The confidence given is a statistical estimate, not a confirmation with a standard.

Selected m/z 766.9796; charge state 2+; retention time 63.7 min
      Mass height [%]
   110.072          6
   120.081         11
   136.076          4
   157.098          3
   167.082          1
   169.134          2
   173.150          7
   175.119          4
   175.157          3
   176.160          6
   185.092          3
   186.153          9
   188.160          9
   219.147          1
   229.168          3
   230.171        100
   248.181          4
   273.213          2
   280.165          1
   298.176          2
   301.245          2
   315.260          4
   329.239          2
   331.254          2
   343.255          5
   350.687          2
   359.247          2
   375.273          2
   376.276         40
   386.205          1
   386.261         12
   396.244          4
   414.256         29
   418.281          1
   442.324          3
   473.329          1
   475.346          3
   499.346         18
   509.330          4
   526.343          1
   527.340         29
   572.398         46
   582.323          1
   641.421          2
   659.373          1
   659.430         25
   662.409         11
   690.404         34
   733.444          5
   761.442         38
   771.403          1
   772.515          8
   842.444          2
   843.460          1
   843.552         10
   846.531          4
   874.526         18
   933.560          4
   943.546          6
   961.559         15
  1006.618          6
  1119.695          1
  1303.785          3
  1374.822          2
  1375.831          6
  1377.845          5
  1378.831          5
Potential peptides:
  [TMT6plex]-PSLYALSPVK[TMT6plex] (prob. 99%)
Chemical formula: C67[13C]8H123N13[15N]2O18
Precursor error: +4.4 ppm
Bond coverage: 8 of 9
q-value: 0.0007
Species: Mus musculus
Precursor neutral mass: 1531.945 Da
Annotation:
136.076: imm(Y)
157.098: internal SP-CO
167.082: internal SP-H2O
185.092: internal SP
230.171: intact tag
280.165: internal LSP-H2O
298.176: internal LSP
359.247: y1-NH3
376.276: y1
386.261: a2
396.244: b2-H2O
414.256: b2
475.346: y2
499.346: a3
509.330: b3-H2O
527.340: b3
572.398: y3
641.421: y4-H2O
659.430: y4
662.409: a4
690.404: b4
733.444: a5
761.442: b5
772.515: y5
843.552: y6
846.531: a6
874.526: b6
933.560: a7
943.546: b7-H2O
961.559: b7
1006.618: y7
1119.695: y8

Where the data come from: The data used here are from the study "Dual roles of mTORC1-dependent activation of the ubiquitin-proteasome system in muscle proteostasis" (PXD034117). Sample from Mus musculus. Recorded for this sample: material: skeletal muscle. The protein sample was treated with trypsin for digestion. Instrument used: Q Exactive HF.